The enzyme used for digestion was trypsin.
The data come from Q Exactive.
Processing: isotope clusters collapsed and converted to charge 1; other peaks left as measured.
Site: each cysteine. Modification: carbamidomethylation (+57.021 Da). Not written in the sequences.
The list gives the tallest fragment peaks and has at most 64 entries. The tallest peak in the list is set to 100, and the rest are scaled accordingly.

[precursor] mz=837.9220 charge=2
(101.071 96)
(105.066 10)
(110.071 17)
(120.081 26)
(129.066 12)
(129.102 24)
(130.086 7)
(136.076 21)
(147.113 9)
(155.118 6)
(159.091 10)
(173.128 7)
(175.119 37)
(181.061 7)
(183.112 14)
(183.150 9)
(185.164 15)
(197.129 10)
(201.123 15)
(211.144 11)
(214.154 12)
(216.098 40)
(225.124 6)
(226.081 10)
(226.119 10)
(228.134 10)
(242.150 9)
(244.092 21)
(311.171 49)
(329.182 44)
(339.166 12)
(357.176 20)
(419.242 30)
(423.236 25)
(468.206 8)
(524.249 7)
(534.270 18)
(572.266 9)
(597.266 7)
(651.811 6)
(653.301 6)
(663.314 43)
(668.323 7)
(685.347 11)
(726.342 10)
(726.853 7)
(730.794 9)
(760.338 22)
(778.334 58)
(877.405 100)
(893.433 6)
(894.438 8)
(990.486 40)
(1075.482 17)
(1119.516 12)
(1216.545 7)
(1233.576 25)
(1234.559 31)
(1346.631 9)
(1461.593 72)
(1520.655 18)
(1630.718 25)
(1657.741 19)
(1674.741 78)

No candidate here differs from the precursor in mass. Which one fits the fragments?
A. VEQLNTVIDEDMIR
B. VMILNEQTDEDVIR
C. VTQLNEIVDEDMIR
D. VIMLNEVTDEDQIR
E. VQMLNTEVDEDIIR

C, VTQLNEIVDEDMIR.

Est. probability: 0.99
Assignments: 175.119 y1 | 419.242 y3 | 534.270 y4 | 663.314 y5 | 778.334 y6 | 877.405 y7 | 990.486 y8 | 1119.516 y9 | 1233.576 y10 | 201.123 b2 | 329.182 b3 | 685.347 b6 | 760.338 y6-H2O | 1216.545 y10-NH3 | 183.112 b2-H2O | 311.171 b3-H2O | 668.323 b6-NH3 | 173.128 a2 | 339.166 int(LNE-H2O) | 357.176 int(LNE) | 101.071 immonium Q